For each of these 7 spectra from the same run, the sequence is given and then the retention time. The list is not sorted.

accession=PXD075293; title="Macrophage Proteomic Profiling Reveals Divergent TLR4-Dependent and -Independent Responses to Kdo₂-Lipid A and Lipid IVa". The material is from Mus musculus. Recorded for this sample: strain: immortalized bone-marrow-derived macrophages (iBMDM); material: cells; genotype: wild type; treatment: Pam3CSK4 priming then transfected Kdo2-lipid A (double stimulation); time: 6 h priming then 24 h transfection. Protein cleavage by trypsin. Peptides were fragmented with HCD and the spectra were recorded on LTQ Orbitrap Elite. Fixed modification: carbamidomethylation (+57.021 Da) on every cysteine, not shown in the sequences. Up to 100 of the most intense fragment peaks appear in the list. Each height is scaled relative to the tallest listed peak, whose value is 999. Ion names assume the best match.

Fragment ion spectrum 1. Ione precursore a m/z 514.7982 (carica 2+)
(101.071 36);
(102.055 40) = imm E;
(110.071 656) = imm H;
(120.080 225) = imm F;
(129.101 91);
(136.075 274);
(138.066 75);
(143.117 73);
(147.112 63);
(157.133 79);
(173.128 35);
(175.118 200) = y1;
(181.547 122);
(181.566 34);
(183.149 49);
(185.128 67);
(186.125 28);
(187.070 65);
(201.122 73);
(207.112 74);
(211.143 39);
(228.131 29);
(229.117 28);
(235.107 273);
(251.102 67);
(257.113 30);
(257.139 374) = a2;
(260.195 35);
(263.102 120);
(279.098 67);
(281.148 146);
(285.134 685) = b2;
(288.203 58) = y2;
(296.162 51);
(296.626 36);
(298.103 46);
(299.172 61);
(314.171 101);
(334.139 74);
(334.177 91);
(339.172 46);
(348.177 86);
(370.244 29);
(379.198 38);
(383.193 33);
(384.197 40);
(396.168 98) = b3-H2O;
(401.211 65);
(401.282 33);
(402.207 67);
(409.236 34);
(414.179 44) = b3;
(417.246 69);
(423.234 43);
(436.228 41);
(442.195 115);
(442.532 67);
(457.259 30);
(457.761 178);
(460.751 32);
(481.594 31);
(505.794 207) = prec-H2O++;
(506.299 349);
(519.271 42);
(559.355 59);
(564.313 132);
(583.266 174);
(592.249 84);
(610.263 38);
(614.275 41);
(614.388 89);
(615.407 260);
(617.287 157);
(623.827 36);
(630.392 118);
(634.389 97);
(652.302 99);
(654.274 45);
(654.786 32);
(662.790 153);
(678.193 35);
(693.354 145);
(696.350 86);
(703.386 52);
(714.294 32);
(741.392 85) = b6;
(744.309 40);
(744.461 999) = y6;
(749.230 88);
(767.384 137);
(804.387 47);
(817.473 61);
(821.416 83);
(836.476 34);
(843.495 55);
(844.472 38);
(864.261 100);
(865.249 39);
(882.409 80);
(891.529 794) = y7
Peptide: HFETLLLR [confident, 99%]
Elution time: 72.6 minutes

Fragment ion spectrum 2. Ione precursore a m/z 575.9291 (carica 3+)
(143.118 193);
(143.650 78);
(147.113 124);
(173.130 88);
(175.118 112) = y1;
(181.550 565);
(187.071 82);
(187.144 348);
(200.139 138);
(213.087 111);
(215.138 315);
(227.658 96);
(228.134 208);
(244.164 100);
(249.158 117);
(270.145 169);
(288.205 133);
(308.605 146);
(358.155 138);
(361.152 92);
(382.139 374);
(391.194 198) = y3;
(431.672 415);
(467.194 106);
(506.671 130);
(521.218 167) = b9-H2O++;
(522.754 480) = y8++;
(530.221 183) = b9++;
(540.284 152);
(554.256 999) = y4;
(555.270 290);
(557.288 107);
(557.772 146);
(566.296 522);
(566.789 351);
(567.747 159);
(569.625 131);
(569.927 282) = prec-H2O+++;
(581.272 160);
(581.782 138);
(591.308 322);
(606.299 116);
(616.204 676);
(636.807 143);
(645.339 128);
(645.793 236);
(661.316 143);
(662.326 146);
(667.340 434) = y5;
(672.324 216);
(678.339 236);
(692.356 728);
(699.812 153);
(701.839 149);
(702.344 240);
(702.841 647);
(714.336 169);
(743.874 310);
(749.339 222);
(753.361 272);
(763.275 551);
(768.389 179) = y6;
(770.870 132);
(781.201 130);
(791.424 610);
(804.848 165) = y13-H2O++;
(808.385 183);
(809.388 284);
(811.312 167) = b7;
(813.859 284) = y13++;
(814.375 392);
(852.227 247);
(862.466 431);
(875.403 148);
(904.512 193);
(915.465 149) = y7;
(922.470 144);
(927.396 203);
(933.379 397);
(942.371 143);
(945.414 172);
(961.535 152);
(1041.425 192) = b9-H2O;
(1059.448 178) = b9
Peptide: VDENHSEFTLYESR [confident, 99%]
Elution time: 66.2 minutes

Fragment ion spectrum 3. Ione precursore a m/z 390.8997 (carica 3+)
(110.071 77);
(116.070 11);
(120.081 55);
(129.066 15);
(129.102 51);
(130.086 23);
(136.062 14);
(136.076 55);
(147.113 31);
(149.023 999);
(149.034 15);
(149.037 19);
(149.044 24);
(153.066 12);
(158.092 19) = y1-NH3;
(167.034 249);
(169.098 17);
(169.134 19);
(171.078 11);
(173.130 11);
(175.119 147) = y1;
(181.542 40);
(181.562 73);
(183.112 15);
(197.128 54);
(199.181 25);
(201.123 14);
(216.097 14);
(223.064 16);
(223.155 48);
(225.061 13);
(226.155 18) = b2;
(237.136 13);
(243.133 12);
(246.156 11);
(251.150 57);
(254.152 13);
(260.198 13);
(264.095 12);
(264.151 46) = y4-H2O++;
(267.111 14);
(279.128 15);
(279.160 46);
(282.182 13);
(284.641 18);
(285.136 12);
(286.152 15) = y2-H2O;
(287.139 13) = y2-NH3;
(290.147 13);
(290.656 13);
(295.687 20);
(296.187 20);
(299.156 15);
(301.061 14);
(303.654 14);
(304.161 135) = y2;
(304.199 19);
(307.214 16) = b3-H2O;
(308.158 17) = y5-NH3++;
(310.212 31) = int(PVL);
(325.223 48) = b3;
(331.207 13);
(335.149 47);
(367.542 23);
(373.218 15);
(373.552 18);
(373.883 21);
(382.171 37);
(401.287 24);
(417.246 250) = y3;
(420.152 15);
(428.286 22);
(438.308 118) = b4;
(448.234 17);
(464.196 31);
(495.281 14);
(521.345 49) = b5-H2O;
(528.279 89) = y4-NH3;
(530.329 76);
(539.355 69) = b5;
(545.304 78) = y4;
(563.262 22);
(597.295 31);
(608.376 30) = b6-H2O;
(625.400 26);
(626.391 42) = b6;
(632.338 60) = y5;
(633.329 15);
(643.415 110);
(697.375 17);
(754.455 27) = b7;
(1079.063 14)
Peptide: KPVLTSQLER [confident, 99%]
Elution time: 46.0 minutes

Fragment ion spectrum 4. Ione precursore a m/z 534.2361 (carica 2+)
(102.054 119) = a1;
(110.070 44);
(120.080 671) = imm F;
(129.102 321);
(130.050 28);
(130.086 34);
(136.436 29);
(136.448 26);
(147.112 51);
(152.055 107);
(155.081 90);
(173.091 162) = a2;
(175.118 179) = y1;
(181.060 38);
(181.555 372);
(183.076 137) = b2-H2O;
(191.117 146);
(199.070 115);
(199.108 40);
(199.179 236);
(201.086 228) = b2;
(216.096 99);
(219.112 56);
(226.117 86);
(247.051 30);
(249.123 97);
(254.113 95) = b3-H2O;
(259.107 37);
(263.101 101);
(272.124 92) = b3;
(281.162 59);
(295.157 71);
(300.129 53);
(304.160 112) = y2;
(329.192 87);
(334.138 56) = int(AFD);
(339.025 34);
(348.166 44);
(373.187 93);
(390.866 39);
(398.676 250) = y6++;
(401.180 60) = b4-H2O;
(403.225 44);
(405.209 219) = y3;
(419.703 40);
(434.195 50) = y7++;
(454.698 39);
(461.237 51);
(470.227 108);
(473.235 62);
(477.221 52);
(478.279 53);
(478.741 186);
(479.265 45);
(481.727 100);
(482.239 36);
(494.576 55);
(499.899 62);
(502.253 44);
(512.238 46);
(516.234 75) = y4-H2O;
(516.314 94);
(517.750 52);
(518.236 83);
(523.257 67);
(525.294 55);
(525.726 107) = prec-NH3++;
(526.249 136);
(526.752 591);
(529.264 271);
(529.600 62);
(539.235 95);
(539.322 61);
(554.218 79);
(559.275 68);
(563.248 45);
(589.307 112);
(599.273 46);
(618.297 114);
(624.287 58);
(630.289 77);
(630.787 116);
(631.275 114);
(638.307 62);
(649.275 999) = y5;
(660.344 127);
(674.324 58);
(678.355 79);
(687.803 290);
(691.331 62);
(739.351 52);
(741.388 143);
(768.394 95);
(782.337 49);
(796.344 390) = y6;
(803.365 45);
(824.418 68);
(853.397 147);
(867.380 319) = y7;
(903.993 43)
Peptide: EAAFDETER [confident, 99%]
Elution time: 45.2 minutes

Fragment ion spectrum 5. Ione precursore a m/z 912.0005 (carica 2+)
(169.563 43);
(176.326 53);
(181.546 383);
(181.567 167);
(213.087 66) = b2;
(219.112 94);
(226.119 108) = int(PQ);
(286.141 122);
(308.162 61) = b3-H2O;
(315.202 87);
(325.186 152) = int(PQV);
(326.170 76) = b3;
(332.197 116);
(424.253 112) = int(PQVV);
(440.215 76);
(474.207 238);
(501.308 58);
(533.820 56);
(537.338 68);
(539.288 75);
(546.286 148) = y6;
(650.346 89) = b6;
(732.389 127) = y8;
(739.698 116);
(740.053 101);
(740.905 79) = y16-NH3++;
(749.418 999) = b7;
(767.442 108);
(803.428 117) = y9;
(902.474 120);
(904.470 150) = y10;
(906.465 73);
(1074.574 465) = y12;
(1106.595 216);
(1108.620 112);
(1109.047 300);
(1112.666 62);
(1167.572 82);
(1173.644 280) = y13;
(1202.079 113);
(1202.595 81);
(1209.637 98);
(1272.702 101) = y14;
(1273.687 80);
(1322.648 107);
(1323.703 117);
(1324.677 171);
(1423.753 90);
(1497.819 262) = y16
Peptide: DPLPQVVGLTASVGVGDAK [confident, 99%]
Elution time: 104.0 minutes

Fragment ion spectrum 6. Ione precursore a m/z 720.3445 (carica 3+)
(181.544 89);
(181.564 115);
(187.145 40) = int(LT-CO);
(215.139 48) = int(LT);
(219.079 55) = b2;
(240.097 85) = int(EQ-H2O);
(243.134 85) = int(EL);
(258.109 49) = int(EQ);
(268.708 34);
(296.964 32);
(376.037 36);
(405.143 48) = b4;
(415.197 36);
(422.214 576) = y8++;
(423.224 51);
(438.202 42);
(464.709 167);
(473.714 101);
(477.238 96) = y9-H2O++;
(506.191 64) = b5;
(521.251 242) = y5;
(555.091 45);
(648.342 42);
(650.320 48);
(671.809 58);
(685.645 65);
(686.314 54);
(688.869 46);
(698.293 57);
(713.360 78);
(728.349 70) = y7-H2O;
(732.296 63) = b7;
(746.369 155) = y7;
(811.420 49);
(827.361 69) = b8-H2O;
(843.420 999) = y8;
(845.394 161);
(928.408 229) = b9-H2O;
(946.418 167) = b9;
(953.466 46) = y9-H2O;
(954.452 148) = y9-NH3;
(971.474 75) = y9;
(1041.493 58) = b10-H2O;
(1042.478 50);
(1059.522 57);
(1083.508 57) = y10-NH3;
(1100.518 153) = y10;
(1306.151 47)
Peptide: M(ox)AGETPELTLEQPPQDASTK [confident, 99%]
Elution time: 73.5 minutes

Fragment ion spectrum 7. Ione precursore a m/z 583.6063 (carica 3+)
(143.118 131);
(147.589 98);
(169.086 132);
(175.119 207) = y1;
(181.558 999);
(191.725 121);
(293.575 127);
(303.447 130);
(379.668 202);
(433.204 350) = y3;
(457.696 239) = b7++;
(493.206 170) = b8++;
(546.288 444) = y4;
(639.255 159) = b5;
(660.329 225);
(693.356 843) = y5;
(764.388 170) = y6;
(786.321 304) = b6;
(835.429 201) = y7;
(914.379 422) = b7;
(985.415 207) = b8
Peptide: (pyro)-QQDHFFQAAFLEER [confident, 99%]
Elution time: 103.9 minutes